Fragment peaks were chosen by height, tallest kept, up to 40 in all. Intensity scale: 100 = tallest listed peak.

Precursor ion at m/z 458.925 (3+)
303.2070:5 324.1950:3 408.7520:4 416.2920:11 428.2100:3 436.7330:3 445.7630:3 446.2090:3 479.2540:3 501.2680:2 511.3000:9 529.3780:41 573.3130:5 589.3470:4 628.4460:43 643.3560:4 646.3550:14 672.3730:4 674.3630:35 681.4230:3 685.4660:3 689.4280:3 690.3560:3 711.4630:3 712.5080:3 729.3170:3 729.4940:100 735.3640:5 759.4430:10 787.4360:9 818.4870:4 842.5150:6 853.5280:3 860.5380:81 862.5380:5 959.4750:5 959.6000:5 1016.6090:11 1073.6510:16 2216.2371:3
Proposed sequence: ETAGGVMTVLIKR
Probability correct: 0.99
Mods: none
Intensity explained: 68%
Bond coverage: 9 of 12
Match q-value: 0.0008
Source protein: Heat shock cognate 71 kDa protein (HSPA8, P11142)
Location: 404-416
Protein's organism: Homo sapiens
Neutral mass: 1373.753 Da
Annotation:
m/z 303.2070: y2
m/z 416.2920: y3
m/z 529.3780: y4
m/z 628.4460: y5
m/z 729.4940: y6
m/z 860.5380: y7
m/z 959.6000: y8
m/z 1016.6090: y9
m/z 1073.6510: y10
m/z 959.4750: b10
m/z 711.4630: y6-H2O
m/z 842.5150: y7-H2O
m/z 729.3170: b8-H2O

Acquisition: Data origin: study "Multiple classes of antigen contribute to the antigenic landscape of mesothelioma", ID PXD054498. Material from Homo sapiens was analysed. Conditions of this sample: material: pleural effusion cells; clinical group: epithelioid malignant pleural mesothelioma; extract: HLA class I peptides (W6/32 immunoprecipitation). Enzyme: none (no digestion step). Analysis was carried out on Bruker Daltonics timsTOF series.